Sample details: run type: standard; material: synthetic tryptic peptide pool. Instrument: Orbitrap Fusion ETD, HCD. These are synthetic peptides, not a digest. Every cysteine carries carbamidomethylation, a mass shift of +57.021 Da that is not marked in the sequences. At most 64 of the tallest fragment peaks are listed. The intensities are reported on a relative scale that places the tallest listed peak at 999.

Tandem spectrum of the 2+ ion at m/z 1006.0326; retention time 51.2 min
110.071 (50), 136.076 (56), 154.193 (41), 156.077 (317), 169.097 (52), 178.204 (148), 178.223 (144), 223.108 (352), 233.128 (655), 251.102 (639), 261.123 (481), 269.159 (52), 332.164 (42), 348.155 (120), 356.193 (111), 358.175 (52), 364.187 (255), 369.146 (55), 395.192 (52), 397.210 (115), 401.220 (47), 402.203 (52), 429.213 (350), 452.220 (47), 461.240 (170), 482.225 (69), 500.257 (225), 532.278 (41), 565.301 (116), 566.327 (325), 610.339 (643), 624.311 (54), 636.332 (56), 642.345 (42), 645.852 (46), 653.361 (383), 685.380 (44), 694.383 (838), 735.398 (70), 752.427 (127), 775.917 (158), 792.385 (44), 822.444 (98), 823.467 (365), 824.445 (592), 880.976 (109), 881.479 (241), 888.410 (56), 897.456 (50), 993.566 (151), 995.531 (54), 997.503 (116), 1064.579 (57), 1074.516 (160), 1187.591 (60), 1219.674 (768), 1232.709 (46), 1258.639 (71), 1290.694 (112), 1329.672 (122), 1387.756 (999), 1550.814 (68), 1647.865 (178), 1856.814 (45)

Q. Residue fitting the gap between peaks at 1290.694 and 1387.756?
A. A gap of 97.062 fits proline (P), residue mass 97.053.

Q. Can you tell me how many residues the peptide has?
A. It has 19 residues.

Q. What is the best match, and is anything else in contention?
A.
1) SYLPYPAPEGIAVSPLSLH, probability 99%

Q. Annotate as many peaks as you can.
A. 1387.756: y14+; 694.383: y14++; 1219.674: y12+; 233.128: PY-CO internal; 610.339: y12++; 251.102: b2+; 824.445: y16++; 261.123: PY internal; 653.361: y6+; 823.467: y8+; 223.108: a2+; 429.213: PYPA internal; 566.327: y5+; 156.077: y1+; 364.187: b3+; 1647.865: y16+; 461.240: b4+; 775.917: y15++; 993.566: y10+; 752.427: y7+; 565.301: PAPEGI internal; 997.503: precursor-NH3++; 397.210: PEGI internal; 1290.694: y13+; 356.193: y3+; 880.976: y17++; 1550.814: y15+; 136.076: Y immonium; 624.311: b5+; 395.192: PAPE internal; 169.097: PA internal; 269.159: y2+; 358.175: PYP internal; 110.071: H immonium; 452.220: PAPEG internal; 645.852: y13++; 792.385: b7+; 685.380: y14-H2O++; 332.164: YPA internal

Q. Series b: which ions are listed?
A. b2, b3, b4, b5 and b7.